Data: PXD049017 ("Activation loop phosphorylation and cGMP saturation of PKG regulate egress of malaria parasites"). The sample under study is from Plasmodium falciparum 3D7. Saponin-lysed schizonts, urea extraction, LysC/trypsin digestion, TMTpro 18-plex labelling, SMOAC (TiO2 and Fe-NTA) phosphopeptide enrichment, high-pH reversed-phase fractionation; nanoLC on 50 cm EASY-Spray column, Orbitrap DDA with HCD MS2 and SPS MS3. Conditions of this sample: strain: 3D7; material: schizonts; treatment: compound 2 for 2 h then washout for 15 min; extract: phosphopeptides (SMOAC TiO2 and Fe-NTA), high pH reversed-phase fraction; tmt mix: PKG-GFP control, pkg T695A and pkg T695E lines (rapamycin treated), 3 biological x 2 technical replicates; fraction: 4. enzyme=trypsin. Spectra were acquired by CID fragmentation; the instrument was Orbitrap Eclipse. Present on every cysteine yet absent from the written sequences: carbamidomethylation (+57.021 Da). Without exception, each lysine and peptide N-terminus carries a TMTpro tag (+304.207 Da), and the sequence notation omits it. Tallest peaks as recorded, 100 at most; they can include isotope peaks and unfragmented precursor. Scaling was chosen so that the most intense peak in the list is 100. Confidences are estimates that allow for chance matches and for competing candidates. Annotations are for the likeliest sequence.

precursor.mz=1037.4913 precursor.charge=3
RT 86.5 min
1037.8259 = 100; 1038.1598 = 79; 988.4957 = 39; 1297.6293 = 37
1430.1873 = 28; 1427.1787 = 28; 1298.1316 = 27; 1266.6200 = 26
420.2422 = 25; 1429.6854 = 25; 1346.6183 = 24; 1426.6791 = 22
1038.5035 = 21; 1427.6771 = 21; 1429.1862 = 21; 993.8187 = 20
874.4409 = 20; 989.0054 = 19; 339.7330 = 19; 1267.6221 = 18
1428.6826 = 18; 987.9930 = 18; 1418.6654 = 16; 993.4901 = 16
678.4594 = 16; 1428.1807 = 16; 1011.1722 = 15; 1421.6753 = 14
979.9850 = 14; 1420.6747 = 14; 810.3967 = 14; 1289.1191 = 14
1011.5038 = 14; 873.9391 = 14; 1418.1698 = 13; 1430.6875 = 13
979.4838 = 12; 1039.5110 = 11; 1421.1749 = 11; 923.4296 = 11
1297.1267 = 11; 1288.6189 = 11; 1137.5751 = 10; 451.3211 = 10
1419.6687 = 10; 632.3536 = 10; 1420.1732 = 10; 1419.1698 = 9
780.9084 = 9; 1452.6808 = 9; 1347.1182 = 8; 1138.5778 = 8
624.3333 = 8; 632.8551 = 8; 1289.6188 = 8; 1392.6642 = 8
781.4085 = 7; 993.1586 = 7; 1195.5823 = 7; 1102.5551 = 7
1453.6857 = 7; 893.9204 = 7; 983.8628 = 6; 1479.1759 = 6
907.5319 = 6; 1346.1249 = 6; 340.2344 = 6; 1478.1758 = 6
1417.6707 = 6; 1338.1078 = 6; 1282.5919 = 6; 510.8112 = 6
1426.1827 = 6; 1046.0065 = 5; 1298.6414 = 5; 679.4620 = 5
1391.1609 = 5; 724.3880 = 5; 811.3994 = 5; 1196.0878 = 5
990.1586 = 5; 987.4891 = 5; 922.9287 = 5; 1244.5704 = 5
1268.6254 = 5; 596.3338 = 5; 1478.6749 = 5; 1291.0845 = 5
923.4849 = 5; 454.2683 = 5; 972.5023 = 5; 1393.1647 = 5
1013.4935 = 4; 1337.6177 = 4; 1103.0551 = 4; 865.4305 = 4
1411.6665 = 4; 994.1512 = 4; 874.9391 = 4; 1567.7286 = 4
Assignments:
| m/z | ion |
|---|---|
| 451.3211 | y1 |
| 678.4594 | y3 |
| 339.7330 | y3 2+ |
| 907.5319 | y5 |
| 454.2683 | y5 2+ |
| 510.8112 | y6 2+ |
| 632.3536 | y8 2+ |
| 922.9287 | y13 2+ |
| 1346.1249 | y21 2+ |
| 420.2422 | b1 |
| 624.3333 | b3 |
| 810.3967 | b5 |
| 923.4849 | b6 |
| 1137.5751 | b8 |
| 1266.6200 | b9 |
| 1452.6808 | b11 |
| 780.9084 | y11-H3PO4 2+ |
| 873.9391 | y13-H3PO4 2+ |
| 987.9930 | y15-H3PO4 2+ |
| 1297.1267 | y21-H3PO4 2+ |
| 596.3338 | a3 |
| 340.2344 | y3 2+ 13C |
| 632.8551 | y8 2+ 13C |
| 679.4620 | y3 13C |
| 781.4085 | y11-H3PO4 2+ 13C |
| 811.3994 | b5 13C |
| 874.4409 | y13-H3PO4 2+ 13C |
| 874.9391 | y13-H3PO4 2+ 13C2 |
| 988.4957 | y15-H3PO4 2+ 13C |
| 989.0054 | y15-H3PO4 2+ 13C2 |
| 1138.5778 | b8 13C |
| 1267.6221 | b9 13C |
| 1268.6254 | b9 13C2 |
| 1453.6857 | b11 13C |
Suggested sequence: DGFGELDVEGENNS(+79.97)NEINDARK (very strong)
Modifications: phosphorylation on S14; Calculated mass: 3109.4487 Da; Error: +1.1 ppm; Share of listed intensity explained: 30%; Bond coverage: 12 of 21; Organism: Plasmodium falciparum; Residues whose order the peaks leave open: G2-F3, G4-E5, D7-V8, G10-E11, N12-S14, N15-E16, N18-D19, A20-R21